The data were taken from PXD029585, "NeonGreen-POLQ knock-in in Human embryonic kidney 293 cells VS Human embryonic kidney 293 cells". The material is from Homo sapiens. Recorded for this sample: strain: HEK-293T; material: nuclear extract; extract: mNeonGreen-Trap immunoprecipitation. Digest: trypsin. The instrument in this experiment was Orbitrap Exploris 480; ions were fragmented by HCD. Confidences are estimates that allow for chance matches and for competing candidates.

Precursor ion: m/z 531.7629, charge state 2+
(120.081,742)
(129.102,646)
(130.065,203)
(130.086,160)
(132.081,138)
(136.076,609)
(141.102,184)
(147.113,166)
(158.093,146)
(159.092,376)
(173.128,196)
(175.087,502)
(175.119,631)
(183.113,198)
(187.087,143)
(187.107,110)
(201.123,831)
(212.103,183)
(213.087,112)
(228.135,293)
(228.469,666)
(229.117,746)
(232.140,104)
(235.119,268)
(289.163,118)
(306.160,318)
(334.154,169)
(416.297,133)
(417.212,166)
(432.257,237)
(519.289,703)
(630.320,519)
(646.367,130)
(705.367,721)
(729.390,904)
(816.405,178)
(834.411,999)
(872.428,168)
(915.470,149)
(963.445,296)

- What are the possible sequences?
  VEEWSSLGR
Estimated confidence: confident, 99%
Alternative assignments: none

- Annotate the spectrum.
  834.411: y7 | 201.123: a2 | 229.117: b2 | 705.367: y6 | 519.289: y5 | 175.119: y1 | 159.092: immonium W | 963.445: y8 | 432.257: y4 | 816.405: y7-H2O | 158.093: y1-NH3 | 232.140: y2

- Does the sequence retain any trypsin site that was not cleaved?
  No.